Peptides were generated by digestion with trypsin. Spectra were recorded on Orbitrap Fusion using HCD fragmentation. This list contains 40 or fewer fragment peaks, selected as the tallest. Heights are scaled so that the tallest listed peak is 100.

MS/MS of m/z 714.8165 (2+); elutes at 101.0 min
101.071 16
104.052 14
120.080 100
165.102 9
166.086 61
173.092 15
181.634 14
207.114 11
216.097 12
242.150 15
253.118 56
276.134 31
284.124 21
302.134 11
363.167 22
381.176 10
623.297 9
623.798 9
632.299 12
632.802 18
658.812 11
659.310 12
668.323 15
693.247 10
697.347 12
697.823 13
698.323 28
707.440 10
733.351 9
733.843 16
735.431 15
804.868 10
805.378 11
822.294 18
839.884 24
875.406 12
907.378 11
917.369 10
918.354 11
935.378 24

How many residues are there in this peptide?
13 residues in total.

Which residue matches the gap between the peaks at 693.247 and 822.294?
Observed difference: 129.047. Matching residue: glutamate (E). Residue mass: 129.043.

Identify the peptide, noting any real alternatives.
FGGSDNDELLQSF
Chance of being right: 99%

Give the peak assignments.
166.086 = y1, 253.118 = y2, 381.176 = y3, 693.247 = b7, 822.294 = b8, 935.378 = b9, 363.167 = y3-H2O, 917.369 = b9-H2O, 918.354 = b9-NH3, 907.378 = a9, 216.097 = int(QS), 242.150 = int(LQ), 101.071 = imm. Q, 120.080 = imm. F

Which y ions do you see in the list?
y1, y2 and y3.

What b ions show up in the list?
b7, b8 and b9.

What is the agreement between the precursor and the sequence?
Referenced to the computed m/z of 714.8175, the error is -1.4 ppm.

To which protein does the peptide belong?
Fatty-acid-binding protein 1 (FAP1, Q9M1X2), residues 191 to 203.